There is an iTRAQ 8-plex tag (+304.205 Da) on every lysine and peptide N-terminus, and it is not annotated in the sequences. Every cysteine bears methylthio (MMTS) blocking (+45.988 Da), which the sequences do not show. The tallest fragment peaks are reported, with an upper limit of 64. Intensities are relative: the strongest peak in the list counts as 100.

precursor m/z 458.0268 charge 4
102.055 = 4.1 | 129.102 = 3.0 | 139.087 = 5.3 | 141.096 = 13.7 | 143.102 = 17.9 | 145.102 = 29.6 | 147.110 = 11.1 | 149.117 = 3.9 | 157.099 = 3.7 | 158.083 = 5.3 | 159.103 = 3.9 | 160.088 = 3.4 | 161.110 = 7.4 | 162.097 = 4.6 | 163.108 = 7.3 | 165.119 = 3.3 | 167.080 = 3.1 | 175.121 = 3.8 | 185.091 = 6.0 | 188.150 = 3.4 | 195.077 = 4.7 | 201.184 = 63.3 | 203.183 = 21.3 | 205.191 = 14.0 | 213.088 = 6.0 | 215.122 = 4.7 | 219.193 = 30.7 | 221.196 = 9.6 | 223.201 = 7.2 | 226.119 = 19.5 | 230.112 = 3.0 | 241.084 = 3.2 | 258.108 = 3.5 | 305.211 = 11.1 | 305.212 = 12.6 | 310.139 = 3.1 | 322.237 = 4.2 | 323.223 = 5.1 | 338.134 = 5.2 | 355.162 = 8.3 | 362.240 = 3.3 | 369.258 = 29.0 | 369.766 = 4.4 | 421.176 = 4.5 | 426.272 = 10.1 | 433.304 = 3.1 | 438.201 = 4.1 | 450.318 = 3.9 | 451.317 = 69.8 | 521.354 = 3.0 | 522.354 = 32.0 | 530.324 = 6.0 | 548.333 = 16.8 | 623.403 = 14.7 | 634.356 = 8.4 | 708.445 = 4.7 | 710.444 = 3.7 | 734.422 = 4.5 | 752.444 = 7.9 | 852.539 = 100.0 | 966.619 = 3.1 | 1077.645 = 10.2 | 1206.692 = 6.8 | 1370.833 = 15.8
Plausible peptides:
  KDPQETAK (99%)
PTMs: only the fixed ones | Elemental formula: C59[13C]21H137N20[15N]3O24 | Theoretical neutral mass: 1828.0822 Da | Explained intensity: 40% | Bond coverage: 6 of 7 | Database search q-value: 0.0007 | Source protein: Major vault protein (MVP, Q14764) | Residues: 553-560 | Observed mass: 1828.078 Da | Order not fixed by the main ion series: P3-Q4
Fragment annotation: 852.539 = b2; 451.317 = y1; 522.354 = y2; 369.258 = b1^2+; 623.403 = y3; 305.212 = intact tag; 1077.645 = b4; 355.162 = int. PQE; 752.444 = y4; 1206.692 = b5; 530.324 = b4-18^2+; 102.055 = imm E; 433.304 = y1-18

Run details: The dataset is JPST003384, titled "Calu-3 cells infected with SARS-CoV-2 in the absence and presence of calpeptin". Material from Homo sapiens was analysed. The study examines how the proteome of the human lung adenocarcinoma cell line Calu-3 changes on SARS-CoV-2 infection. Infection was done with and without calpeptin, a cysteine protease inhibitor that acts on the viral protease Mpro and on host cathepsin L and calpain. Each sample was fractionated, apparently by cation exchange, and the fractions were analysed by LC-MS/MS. The sample: strain: Calu-3; material: cells. Proteins were proteolysed with trypsin. Data acquired on TripleTOF 5600.